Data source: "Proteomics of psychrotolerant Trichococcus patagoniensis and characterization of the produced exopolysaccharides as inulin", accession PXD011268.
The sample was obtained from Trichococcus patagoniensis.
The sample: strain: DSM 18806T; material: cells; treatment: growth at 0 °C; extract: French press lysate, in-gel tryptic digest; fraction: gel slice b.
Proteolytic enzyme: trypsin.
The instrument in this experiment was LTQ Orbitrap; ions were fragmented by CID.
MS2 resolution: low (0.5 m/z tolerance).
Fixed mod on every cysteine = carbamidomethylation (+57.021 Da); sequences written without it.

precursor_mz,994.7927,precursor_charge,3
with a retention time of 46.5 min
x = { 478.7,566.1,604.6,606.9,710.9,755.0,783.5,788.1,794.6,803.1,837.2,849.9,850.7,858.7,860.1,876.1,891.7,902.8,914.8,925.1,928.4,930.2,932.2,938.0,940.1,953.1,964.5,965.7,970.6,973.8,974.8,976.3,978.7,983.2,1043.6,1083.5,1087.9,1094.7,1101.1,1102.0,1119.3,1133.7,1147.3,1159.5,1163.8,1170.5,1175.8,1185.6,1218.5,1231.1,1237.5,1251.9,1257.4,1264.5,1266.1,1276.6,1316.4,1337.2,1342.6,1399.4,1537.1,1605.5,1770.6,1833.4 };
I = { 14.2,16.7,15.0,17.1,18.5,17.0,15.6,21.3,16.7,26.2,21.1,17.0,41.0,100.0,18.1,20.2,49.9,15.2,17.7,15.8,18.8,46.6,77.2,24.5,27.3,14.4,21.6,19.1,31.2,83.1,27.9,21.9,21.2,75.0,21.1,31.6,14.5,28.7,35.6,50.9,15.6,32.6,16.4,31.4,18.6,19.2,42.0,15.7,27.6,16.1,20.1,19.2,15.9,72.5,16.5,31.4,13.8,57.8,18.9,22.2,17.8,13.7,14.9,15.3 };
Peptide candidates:
#1 GNEM[Oxidation]TDVLNEFPELIDPNTGESLM[Oxidation]ER (very likely, 90%)
PTMs: oxidation on M4 and oxidation on M24 | Chemical formula: C124H196N32O49S2 | Intensity explained: 22% | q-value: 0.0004 | Protein: V-type ATP synthase alpha chain (atpA, A0A2T5IRF4) | Observed mass: 2981.356 Da | Order taken from the database: G1-E10, P12-I15, D16-T19, E21-R26
Assignments: 858.7 -> y15++, 932.2 -> y16++, 1264.5 -> y11+, 1102.0 -> b20++, 837.2 -> y7+, 860.1 -> b15++, 849.9 -> y15-H2O++, 794.6 -> b14-H2O++, 1119.3 -> b10+